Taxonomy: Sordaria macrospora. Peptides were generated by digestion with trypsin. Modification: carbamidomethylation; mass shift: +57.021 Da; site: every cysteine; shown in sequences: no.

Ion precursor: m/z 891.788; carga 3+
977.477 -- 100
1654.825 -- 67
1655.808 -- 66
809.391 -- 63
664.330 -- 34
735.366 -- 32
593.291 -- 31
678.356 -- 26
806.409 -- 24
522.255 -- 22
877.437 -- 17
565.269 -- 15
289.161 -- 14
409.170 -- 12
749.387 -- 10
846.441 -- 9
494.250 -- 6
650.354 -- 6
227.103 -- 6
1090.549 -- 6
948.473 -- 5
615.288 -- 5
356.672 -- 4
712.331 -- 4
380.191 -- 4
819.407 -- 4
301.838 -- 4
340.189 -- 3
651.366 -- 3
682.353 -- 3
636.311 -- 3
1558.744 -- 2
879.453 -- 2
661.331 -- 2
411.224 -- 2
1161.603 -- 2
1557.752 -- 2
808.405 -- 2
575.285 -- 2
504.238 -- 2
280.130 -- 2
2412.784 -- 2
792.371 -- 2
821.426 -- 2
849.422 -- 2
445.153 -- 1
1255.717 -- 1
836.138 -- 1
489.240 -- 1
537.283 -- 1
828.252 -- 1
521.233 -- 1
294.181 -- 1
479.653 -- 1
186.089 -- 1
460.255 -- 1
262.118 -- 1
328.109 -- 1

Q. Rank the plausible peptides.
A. [Gln->pyro-Glu]-QAPEIAAAAAAAPPGQNALPAPPPNDNR
Confidence in the match: 0.99
Alternative assignments: none in contention

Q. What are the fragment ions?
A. 186.089 int(GQ), 227.103 int(PE), 262.118 b3-H2O, 280.130 b3, 289.161 y2, 356.672 y6++, 380.191 int(PPGQ), 409.170 b4, 411.224 int(APEI), 460.255 int(PAPPP), 489.240 y9++, 504.238 b5-H2O, 521.233 int(PPPND), 522.255 b5, 565.269 int(PPGQNA), 575.285 b6-H2O, 593.291 b6, 615.288 y5, 664.330 b7, 712.331 y6, 735.366 b8, 792.371 y7-NH3, 806.409 b9, 809.391 y7, 819.407 y16-NH3++, 877.437 b10, 948.473 b11, 977.477 y9, 1090.549 y10, 1161.603 y11, 1557.752 y15, 1558.744 y15 13C, 1654.825 y16

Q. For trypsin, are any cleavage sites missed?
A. Missed cleavages: none.

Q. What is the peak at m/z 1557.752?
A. m/z 1557.752 is assigned as y15, that is, the last 15 residues (PGQNALPAPPPNDNR), charge 1+.

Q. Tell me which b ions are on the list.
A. b3, b4, b5, b6, b7, b8, b9, b10 and b11.